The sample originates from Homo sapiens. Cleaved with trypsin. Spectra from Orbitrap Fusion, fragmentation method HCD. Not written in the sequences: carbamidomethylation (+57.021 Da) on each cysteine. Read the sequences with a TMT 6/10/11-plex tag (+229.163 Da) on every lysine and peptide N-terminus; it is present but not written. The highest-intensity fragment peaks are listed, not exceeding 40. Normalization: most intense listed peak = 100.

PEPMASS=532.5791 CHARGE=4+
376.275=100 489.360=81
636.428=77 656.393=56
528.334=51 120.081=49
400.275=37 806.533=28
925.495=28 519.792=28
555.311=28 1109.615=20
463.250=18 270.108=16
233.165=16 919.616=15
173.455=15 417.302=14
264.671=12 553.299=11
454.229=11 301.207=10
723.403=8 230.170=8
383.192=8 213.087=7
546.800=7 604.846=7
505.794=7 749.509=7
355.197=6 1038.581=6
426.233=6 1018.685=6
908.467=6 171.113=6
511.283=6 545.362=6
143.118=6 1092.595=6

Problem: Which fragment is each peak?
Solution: 376.275 = y1, 489.360 = y2, 636.428 = y3, 749.509 = y4, 806.533 = y5, 919.616 = y6, 1018.685 = y7, 545.362 = y8^2+, 301.207 = b1, 400.275 = b2, 528.334 = b3, 656.393 = b4, 925.495 = b7, 1038.581 = b8, 1109.615 = b9, 908.467 = b7-17, 1092.595 = b9-17, 143.118 = int GL-28, 171.113 = int GL, 213.087 = int PD, 270.108 = int PDG, 383.192 = int PDGL, 454.229 = int PDGLA, 553.299 = int PDGLAV, 120.081 = Imm-F, 230.170 = cleaved tag

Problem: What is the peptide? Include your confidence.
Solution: AVQQPDGLAVLGIFLK
How sure: 99%

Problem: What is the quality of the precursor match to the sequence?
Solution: The theoretical m/z is 532.5790, which gives an error of +0.2 ppm.

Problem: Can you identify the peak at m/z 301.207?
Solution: m/z 301.207 is assigned as b1, that is, the first residue (A), charge 1+.

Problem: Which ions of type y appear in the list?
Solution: y1, y2, y3, y4, y5, y6, y7 and y8.

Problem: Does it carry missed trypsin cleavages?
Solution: No.